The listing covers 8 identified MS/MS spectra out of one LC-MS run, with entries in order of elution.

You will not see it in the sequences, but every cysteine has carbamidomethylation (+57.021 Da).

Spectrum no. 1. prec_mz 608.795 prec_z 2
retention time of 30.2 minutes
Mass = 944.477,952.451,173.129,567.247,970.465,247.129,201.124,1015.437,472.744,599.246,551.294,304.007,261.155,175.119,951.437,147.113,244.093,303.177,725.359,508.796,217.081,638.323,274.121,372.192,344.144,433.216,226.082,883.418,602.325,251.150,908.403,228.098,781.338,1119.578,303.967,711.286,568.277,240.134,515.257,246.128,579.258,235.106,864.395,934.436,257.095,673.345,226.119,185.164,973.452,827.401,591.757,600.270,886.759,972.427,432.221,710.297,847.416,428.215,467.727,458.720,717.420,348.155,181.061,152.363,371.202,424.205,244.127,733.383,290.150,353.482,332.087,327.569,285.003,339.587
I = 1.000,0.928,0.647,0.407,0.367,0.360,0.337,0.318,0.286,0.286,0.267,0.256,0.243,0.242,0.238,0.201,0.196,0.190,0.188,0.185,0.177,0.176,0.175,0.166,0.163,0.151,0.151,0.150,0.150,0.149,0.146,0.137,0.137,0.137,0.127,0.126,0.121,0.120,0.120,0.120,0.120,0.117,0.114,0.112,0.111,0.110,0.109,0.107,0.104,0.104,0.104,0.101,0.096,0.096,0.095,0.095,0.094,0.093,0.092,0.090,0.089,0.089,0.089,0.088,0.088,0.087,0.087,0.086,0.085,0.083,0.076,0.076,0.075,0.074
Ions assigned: 247.129 -> y2 +ID | 579.258 -> y6 | 251.150 -> b2 +HL | 551.294 -> b5 +SNV | 638.323 -> b6 +S | 725.359 -> b7 +S | 883.418 -> b9 +TG | 970.465 -> b10 +S | 433.216 -> b9-H2O++ | 952.451 -> b10-H2O | 600.270 -> parent-NH3++
Hits: {"HLSNVSSTGSID": 0.99}
Chemical formula: C49H81N15O21 | Precursor neutral mass: 1215.575 Da

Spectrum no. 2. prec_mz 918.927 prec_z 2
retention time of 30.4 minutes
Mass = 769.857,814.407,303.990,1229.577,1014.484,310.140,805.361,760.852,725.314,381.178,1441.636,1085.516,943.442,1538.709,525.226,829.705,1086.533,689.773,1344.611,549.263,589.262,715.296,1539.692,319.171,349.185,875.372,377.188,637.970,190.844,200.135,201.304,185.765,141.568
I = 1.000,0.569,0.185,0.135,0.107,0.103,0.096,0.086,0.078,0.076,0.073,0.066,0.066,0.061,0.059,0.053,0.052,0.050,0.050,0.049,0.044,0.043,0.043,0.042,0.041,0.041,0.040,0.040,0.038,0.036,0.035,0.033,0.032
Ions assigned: 319.171 -> y3 +GSR | 549.263 -> y5 +TE | 814.407 -> y8 +PPA | 943.442 -> y9 +E | 1014.484 -> y10 +A | 1085.516 -> y11 +A | 1229.577 -> y13 +GS | 1344.611 -> y14 +N(+0.98) | 1441.636 -> y15 +P | 1538.709 -> y16 +P | 769.857 -> y16++ | 805.361 -> y17++ +A | 760.852 -> y16-H2O++ | 377.188 -> b4-H2O | 589.262 -> b6-H2O | 310.140 -> int PPN(+0.98) | 381.178 -> int APPN(+0.98) | 525.226 -> int PPN(+0.98)GSA
Hits: {"EPAPPN(+0.98)GSAAEPPATEGSR with an M+1 precursor": 0.90}
Chemical formula: C76H118N22O31 | Precursor neutral mass: 1835.839 Da (M+1 peak)

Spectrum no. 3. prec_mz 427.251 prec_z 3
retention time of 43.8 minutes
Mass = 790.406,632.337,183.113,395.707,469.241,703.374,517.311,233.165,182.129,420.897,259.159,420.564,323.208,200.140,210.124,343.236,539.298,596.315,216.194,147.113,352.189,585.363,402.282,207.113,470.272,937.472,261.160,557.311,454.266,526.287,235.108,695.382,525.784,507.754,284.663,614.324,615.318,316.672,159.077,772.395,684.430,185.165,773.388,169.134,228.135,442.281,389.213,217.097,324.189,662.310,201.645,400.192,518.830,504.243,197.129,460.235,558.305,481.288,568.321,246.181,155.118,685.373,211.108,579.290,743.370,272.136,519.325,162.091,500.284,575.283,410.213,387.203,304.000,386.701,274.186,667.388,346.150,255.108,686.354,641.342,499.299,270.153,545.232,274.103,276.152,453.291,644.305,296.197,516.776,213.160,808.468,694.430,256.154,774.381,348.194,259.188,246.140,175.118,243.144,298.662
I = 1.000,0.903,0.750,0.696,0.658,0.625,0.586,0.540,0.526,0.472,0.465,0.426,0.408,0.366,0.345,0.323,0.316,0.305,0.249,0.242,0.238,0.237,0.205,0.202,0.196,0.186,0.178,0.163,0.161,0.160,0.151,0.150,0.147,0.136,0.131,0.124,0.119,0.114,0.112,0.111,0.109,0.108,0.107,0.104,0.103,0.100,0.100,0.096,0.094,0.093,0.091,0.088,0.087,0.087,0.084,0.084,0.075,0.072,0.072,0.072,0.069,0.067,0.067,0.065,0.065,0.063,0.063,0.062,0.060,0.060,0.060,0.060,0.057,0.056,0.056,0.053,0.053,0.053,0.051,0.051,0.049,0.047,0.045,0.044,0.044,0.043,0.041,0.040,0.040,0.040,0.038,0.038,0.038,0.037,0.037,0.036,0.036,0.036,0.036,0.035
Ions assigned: 147.113 -> y1 +K | 246.181 -> y2 +V | 343.236 -> y3 +P | 585.363 -> y5 +LE | 684.430 -> y6 +V | 518.830 -> y9++ +RPV | 400.192 -> b3 +DQR | 596.315 -> b5 +PV | 298.662 -> b5++ | 695.382 -> b6 +V | 348.194 -> b6++ | 808.468 -> b7 +L | 454.266 -> y4-H2O | 579.290 -> b5-NH3 | 558.305 -> b10-H2O++ | 568.321 -> a5 | 667.388 -> a6
Hits: {"DQRPVVLEPVK": 0.90}
Chemical formula: C57H98N16O17 | Precursor neutral mass: 1278.731 Da

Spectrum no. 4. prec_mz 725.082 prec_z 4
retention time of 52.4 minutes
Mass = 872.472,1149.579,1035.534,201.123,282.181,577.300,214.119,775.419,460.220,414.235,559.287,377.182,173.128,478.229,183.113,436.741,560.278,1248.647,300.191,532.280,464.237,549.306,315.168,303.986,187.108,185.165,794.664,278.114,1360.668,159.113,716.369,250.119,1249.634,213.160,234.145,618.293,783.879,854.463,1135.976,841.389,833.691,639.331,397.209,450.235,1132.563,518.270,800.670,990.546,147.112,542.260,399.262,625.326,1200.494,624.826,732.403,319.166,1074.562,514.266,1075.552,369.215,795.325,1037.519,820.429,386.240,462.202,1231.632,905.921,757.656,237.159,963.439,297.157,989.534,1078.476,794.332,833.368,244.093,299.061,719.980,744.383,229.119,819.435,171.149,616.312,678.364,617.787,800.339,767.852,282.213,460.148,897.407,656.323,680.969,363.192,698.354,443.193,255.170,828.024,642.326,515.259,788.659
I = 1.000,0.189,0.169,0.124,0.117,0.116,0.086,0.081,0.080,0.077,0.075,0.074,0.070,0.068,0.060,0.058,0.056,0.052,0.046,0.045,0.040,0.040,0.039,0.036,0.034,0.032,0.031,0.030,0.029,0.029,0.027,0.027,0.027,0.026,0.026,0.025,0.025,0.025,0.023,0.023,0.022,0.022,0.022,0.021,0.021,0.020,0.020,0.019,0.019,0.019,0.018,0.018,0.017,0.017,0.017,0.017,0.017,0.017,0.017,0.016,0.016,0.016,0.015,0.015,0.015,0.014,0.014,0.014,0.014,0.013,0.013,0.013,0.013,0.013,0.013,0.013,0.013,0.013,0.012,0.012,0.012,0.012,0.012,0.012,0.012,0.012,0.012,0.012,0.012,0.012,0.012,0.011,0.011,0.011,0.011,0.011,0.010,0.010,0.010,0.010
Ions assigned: 319.166 -> y3 +GSR | 642.326 -> y6 +HVS | 783.879 -> y14++ | 841.389 -> y15++ +D | 905.921 -> y16++ +E | 963.439 -> y17++ +D | 680.969 -> y18+++ +N(+0.98) | 1078.476 -> y19++ +D | 1135.976 -> y20++ +D | 757.656 -> y20+++ | 1200.494 -> y21++ +E | 800.670 -> y21+++ | 833.691 -> y22+++ +V | 187.108 -> b2 +SV | 300.191 -> b3 +I | 399.262 -> b4 +V | 1149.579 -> y10-NH3 | 897.407 -> y16-NH3++ | 282.181 -> b3-H2O | 159.113 -> a2
Hits: {"SVIVVEDDN(+0.98)DEDGDDLLHHHHVSGSR": 0.90, "SVIVVEDDNDEDGDDLLHHHHVSGSR with an M+1 precursor": 0.05}
Either deamidation, or the instrument picked a heavier isotope.
Chemical formula: C119H181N37O48 | Precursor neutral mass: 2896.299 Da

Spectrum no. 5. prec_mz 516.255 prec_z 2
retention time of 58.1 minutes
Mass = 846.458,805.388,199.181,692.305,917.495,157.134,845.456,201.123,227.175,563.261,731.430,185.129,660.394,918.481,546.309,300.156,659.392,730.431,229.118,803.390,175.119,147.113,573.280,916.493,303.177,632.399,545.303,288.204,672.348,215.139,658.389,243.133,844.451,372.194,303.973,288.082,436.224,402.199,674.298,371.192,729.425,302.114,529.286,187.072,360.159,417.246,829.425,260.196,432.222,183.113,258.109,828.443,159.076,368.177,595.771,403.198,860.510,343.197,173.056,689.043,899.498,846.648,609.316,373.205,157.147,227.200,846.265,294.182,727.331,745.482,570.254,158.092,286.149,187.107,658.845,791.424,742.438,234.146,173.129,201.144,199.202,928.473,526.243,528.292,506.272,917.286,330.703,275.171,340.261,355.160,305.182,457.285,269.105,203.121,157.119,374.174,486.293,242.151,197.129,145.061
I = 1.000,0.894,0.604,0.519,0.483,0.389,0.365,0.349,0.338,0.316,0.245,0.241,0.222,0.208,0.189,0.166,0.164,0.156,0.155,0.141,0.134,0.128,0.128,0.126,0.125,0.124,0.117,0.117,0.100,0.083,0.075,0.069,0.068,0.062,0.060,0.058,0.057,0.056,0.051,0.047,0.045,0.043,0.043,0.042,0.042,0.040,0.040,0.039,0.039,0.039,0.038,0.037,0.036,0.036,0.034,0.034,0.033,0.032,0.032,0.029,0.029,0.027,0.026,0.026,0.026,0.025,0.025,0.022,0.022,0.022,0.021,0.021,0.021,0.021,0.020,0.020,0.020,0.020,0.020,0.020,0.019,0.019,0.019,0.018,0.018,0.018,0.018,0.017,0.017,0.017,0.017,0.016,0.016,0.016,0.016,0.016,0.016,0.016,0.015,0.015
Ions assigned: 147.113 -> y1 +K | 234.146 -> y2 +S | 305.182 -> y3 +A | 436.224 -> y4 +M | 573.280 -> y5 +H | 672.348 -> y6 +V | 803.390 -> y7 +M | 402.199 -> y7++ | 229.118 -> b2 +DL | 360.159 -> b3 +M | 727.331 -> b6 +VHM | 355.160 -> b6-H2O++ | 201.123 -> a2
Hits: {"DLMVHMASK": 0.90}
Chemical formula: C43H74N12O13S2 | Precursor neutral mass: 1030.495 Da

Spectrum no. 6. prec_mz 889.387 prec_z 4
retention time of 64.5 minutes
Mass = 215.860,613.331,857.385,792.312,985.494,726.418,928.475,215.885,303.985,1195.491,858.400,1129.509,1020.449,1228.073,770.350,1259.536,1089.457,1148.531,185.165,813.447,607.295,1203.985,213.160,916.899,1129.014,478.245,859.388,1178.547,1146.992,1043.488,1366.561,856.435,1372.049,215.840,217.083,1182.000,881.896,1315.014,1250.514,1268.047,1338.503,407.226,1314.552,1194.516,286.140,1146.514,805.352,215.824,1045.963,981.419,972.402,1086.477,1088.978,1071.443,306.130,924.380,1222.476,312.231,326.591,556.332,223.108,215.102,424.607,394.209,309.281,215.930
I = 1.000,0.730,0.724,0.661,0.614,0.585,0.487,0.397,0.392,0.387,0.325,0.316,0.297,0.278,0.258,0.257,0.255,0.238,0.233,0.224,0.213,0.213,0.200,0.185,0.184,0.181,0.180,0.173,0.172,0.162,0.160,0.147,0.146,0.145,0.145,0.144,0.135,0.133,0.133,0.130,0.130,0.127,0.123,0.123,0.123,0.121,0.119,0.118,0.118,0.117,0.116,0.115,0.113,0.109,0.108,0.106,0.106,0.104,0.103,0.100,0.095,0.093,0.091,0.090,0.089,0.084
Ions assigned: 478.245 -> y4 | 607.295 -> y5 +E | 770.350 -> y6 +Y | 857.385 -> y7 +S | 1020.449 -> y8 +Y | 1194.516 -> y10 +SS | 1366.561 -> y12 +GD | 859.388 -> y15++ +HTL | 1088.978 -> y20++ | 1203.985 -> y22++ +DD | 981.419 -> y27+++ | 613.331 -> b5 | 726.418 -> b6 +I | 813.447 -> b7 +S | 407.226 -> b7++ | 928.475 -> b8 +N(+0.98) | 985.494 -> b9 +G | 1268.047 -> b24++ | 1089.457 -> y9-H2O | 972.402 -> y18-NH3++ | 1195.491 -> y22-NH3++ | 1086.477 -> b20-NH3++ | 1259.536 -> b24-NH3++ | 217.083 -> int SE | 286.140 -> int LGD
Hits: {"RLLDDISN(+0.98)GYDDSEEGGHTLGDSSYSYETTEK": 0.90}
Chemical formula: C148H220N38O64 | Precursor neutral mass: 3553.519 Da

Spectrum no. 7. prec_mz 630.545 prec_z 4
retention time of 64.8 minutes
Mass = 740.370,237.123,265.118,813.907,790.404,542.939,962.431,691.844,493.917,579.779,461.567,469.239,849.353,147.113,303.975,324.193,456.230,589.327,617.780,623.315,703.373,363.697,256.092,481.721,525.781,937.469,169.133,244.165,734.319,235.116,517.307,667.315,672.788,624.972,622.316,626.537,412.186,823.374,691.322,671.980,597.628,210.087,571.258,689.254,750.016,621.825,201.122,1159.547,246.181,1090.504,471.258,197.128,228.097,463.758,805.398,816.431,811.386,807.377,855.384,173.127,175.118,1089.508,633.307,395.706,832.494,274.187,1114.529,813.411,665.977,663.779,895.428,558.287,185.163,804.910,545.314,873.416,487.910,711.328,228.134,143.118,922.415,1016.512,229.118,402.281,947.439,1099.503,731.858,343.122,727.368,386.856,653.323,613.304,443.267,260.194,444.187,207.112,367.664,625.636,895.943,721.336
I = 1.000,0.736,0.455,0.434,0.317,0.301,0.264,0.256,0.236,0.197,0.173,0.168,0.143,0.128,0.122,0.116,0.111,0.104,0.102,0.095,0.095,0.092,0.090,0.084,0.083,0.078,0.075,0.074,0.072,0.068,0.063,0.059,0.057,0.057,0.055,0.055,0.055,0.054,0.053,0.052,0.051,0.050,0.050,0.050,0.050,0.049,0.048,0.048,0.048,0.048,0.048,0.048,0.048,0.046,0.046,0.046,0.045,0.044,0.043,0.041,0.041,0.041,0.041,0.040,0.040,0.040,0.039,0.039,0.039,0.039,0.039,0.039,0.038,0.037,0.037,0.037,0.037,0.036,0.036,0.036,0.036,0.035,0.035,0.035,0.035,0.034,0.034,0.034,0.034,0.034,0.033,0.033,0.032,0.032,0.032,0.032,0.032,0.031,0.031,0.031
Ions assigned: 175.118 -> y1 +R | 456.230 -> y4 +HGS | 571.258 -> y5 +D | 734.319 -> y6 +Y | 367.664 -> y6++ | 849.353 -> y7 +D | 962.431 -> y8 +L | 481.721 -> y8++ | 579.779 -> y10++ +PV | 386.856 -> y10+++ | 542.939 -> y15+++ | 633.307 -> y17+++ +DR | 256.092 -> b2-NH3 | 343.122 -> b3-NH3 | 672.788 -> b12-NH3++ | 444.187 -> int DDRG
Hits: {"R(+0.98)DSFDDRGPSLNPVLDYDHGSR": 0.90}
Chemical formula: C106H159N33O39 | Precursor neutral mass: 2518.151 Da

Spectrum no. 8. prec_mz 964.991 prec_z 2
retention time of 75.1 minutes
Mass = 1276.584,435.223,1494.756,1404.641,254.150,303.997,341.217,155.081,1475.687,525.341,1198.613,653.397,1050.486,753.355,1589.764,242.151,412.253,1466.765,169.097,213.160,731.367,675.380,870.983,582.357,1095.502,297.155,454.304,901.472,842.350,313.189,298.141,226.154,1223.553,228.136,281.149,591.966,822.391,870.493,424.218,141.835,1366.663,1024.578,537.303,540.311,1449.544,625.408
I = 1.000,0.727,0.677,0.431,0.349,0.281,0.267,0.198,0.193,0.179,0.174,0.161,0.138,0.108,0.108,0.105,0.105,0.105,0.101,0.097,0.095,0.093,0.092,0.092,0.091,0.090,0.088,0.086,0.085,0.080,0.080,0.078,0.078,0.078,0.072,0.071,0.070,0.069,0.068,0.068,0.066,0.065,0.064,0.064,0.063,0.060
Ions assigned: 281.149 -> y2 +VY | 435.223 -> y4 +PG | 731.367 -> y7 +PAQ | 1276.584 -> y12 | 1404.641 -> y14 +GA | 1475.687 -> y15 +A | 213.160 -> b2 +LV | 341.217 -> b3 +Q | 454.304 -> b4 +L | 525.341 -> b5 +A | 582.357 -> b6 +G | 653.397 -> b7 +A | 901.472 -> b9 +PE(+21.98) | 1198.613 -> b12 +PAE | 1494.756 -> b15 +PAQ | 1466.765 -> a15 | 155.081 -> int PG | 169.097 -> int AP | 228.136 -> int VQ | 242.151 -> int QL | 254.150 -> int PGV | 297.155 -> int PAQ | 298.141 -> int PAE | 313.189 -> int QLA | 412.253 -> int VQLA
Hits: {"LVQLAGAPEPAEPAQPGVY with a sodium ion in place of a proton (+21.982 Da); the site is not settled": 0.90}
Precursor neutral mass: 1927.967 Da

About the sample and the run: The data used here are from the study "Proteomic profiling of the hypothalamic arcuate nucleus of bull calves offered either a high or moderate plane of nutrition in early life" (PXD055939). Taxon: Bos taurus. Sample conditions: material: hypothalamic arcuate nucleus. Proteins were digested with trypsin. Mass spectrometer Q Exactive HF, fragmentation HCD.